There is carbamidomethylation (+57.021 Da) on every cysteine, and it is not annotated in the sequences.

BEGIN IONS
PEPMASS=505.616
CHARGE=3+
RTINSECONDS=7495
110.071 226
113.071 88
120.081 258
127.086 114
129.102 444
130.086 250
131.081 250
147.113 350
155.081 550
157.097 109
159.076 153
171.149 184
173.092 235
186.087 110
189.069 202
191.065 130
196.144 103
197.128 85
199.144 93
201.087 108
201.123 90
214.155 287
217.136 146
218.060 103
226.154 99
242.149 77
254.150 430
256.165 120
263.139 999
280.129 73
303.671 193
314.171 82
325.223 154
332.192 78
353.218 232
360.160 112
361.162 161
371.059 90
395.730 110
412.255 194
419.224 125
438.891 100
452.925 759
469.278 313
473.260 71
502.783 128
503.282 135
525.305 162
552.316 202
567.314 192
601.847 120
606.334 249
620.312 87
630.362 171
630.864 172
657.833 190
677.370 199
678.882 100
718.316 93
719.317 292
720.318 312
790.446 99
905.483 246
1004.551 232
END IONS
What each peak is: {"147.113": "y(1)", "412.255": "y(4)", "469.278": "y(5)", "606.334": "y(6)", "303.671": "y(6)²⁺", "677.370": "y(7)", "790.446": "y(8)", "395.730": "y(8)²⁺", "905.483": "y(9)", "1004.551": "y(10)", "502.783": "y(10)²⁺", "552.316": "y(11)²⁺", "601.847": "y(12)²⁺", "630.362": "y(13)²⁺", "678.882": "y(14)²⁺", "452.925": "y(14)³⁺", "159.076": "b(2)", "129.102": "y(1)-H2O", "130.086": "y(1)-NH3", "201.123": "y(2)-NH3", "131.081": "a(2)", "254.150": "internal PGV", "256.165": "internal GVV", "314.171": "internal VVD", "353.218": "internal PGVV", "567.314": "internal PGVVVD", "110.071": "imm. H", "503.282": "y(10)²⁺ 13C", "630.864": "y(13)²⁺ 13C"}
Rank 1: ASPGVVVDIAHGPPAK (confidence 0.99)
Calculated monoisotopic mass: 1513.8253 Da
Intensity explained: 51%
Protein match: Protein-arginine deiminase type-4 (PADI4, Q9UM07)
Protein positions: 44-59
Residues whose order the peaks leave open: A1-S2, P13-A15

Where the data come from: Sample source (organism): Homo sapiens. Recorded for this sample: material: peripheral blood mononuclear cell nuclear extract; treatment: none (nuclear proteome); extract: nuclear extract, FASP digest; method: label-free, SAX fractionation; fraction: SAX pH 11. MS/MS fragmentation: HCD.